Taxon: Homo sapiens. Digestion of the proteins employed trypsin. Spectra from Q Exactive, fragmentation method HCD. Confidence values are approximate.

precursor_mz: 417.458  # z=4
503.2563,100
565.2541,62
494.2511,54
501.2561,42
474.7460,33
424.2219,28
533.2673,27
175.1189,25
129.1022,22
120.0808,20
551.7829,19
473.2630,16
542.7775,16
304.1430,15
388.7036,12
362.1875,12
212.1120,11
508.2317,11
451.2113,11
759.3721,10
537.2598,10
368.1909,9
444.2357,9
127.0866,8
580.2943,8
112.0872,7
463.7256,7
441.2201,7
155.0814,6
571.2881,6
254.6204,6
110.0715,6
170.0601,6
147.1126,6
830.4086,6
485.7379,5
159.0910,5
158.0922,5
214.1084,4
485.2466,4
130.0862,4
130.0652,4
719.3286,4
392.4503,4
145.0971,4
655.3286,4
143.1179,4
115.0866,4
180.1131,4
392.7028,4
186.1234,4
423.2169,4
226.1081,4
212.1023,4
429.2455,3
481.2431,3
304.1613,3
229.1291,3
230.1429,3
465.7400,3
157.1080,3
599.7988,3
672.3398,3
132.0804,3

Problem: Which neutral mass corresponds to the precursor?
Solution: A neutral mass of 1665.803 Da follows from (m/z − 1.00728) × 4.

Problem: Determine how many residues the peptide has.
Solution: It contains 16 residues.

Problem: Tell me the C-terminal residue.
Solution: It is arginine (R).

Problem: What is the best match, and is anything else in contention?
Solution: RM[Oxidation]FGGPGTASRPSSSR, probability 0.99

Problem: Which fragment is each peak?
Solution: 175.1189 y(1)+ +R | 533.2673 y(5)+ | 388.7036 y(7)++ +SR | 424.2219 y(8)++ +A | 474.7460 y(9)++ +T | 503.2563 y(10)++ +G | 551.7829 y(11)++ +P | 368.1909 y(11)+++ | 580.2943 y(12)++ +G | 304.1430 b(2)+ +RM[Oxidation] | 451.2113 b(3)+ +F | 226.1081 b(3)++ | 508.2317 b(4)+ +G | 254.6204 b(4)++ | 565.2541 b(5)+ +G | 719.3286 b(7)+ +PG | 157.1080 y(1)-H2O+ | 158.0922 y(1)-NH3+ | 672.3398 y(6)-NH3+ | 759.3721 y(7)-NH3+ | 830.4086 y(8)-NH3+ | 465.7400 y(9)-H2O++ | 494.2511 y(10)-H2O++ | 542.7775 y(11)-H2O++ | 571.2881 y(12)-H2O++ | 599.7988 y(13)-H2O++ | 444.2357 b(4)-CH4SO+ | 501.2561 b(5)-CH4SO+ | 655.3286 b(7)-CH4SO+ | 423.2169 a(3)+ | 537.2598 a(5)+ | 127.0866 internal GP-CO | 155.0814 internal GP | 212.1023 internal GGP | 112.0872 imm. R-NH3 | 120.0808 imm. F

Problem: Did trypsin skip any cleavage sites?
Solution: n = 1; after R1.